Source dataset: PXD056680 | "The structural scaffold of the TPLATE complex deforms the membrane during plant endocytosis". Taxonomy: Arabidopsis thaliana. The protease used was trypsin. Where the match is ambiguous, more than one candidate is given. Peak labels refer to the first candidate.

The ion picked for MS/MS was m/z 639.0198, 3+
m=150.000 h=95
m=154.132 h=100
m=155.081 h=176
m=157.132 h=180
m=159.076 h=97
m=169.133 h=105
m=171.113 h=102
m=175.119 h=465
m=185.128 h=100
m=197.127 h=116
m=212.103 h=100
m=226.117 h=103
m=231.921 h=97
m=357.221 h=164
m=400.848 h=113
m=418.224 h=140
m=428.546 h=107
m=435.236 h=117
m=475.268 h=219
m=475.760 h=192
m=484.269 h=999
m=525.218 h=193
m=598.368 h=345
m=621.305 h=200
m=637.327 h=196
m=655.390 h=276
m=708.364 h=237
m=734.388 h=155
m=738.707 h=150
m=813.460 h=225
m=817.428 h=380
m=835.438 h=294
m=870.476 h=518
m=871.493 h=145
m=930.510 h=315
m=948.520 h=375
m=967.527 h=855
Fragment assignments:
- 175.119: y1
- 598.368: y5
- 655.390: y6
- 813.460: y8
- 870.476: y9
- 967.527: y10
- 484.269: y10 2+
- 185.128: b2
- 621.305: b5
- 734.388: b6
- 835.438: b7
- 418.224: b7 2+
- 948.520: b8
- 475.268: y10-H2O 2+
- 475.760: y10-NH3 2+
- 817.428: b7-H2O
- 930.510: b8-H2O
- 157.132: a2
- 155.081: internal-PG
- 159.076: internal-GT
- 169.133: internal-PV-CO
- 197.127: internal-PV
- 212.103: internal-PGG
Top hit: ALH[Carbamidomethyl]NQITLPGGTGPVQVR
Confidence: fair
Precursor neutral mass: 1914.038 Da